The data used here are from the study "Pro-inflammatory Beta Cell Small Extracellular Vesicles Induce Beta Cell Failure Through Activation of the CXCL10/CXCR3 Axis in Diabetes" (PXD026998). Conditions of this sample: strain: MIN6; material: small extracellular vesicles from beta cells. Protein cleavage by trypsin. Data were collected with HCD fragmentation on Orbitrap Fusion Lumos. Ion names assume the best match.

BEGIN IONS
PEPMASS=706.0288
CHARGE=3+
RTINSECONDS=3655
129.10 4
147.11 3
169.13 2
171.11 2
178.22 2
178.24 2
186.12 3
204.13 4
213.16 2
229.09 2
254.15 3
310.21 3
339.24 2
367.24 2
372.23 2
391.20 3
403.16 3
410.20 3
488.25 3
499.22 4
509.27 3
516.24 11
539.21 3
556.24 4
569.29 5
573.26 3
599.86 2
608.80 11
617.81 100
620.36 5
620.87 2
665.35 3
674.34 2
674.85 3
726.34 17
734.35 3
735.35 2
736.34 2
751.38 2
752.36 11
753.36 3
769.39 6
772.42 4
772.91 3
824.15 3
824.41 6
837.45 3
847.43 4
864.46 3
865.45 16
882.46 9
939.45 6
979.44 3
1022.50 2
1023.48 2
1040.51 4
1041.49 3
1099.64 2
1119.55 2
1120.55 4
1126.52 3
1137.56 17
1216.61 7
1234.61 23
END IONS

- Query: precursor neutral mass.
  Using (m/z − 1.00728) × 3, the mass is 2115.065 Da.

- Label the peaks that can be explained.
  y1 +K (147.11); y2 +G (204.13); y7 (726.34); y9 +NV (939.45); y10 +T (1040.51); y11 +P (1137.56); y11++ (569.29); y12 +P (1234.61); y12++ (617.81); y13++ +L (674.34); y15++ +PV (772.42); b4 (403.16); b5 +L (516.24); b6 +G (573.26); b8 +PV (769.39); b9 +L (882.46); y1-H2O (129.10); y2-H2O (186.12); y10-H2O (1022.50); y10-NH3 (1023.48); y11-H2O (1119.55); y11-NH3 (1120.55); y12-H2O (1216.61); y12-H2O++ (608.80); y13-H2O++ (665.35); b5-NH3 (499.22); b6-NH3 (556.24); b8-H2O (751.38); b8-NH3 (752.36); b9-H2O (864.46); b9-NH3 (865.45); a5 (488.25); int(LG) (171.11); int(VL) (213.16); int(NN) (229.09); int(GPV) (254.15); int(PVL) (310.21); int(LGPV) (367.24); int(PPTN) (410.20); int(PPTNV) (509.27); y13++ isotope (674.85)

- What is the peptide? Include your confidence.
  1. SSNNLGPVLPPTNVGSNTYGK (0.99)